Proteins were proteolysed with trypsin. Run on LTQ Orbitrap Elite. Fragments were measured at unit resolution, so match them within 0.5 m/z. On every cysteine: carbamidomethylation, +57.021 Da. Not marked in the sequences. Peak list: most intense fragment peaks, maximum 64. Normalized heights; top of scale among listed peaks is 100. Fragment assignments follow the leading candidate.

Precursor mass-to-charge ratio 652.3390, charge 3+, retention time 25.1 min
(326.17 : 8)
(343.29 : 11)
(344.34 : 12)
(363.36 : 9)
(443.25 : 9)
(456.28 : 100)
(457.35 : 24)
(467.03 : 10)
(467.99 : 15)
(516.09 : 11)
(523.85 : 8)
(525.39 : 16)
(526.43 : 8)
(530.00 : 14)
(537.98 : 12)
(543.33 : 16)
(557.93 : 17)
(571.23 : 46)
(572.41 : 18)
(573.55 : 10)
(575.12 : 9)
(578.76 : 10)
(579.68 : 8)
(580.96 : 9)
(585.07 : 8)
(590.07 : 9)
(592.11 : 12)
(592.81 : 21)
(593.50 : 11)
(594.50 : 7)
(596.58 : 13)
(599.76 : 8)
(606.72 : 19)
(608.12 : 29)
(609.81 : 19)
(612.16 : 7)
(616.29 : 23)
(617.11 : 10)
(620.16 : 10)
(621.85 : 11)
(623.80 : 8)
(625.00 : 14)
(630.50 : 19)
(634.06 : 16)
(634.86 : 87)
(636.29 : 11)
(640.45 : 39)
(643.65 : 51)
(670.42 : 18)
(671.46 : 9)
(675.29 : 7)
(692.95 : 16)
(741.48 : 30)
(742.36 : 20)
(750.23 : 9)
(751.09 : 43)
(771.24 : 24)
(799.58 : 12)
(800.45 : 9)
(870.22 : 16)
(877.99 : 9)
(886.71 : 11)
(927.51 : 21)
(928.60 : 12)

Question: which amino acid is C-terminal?
R = arginine.

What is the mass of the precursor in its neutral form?
That works out to 1953.995 Da: (m/z − 1.00728) × 3.

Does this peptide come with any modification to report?
No, nothing to report.

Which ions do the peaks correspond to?
456.28 y4; 643.65 b13^2; 571.23 y5; 457.35 y4 isotope; 927.51 y9 or b9; 606.72 y12^2; 572.41 y5 isotope; 670.42 y6; 543.33 b11^2; 692.95 b14^2; 799.58 y7; 343.29 y3; 578.76 b12^2; 671.46 y6 isotope; 877.99 y17^2; 326.17 y3-NH3

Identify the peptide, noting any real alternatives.
EASKGRNPSTGAEVDIPAR
Posterior probability: 0.99

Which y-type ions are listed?
y3, y4, y5, y6, y7, y12 and y17.

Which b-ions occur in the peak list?
b11, b12, b13 and b14.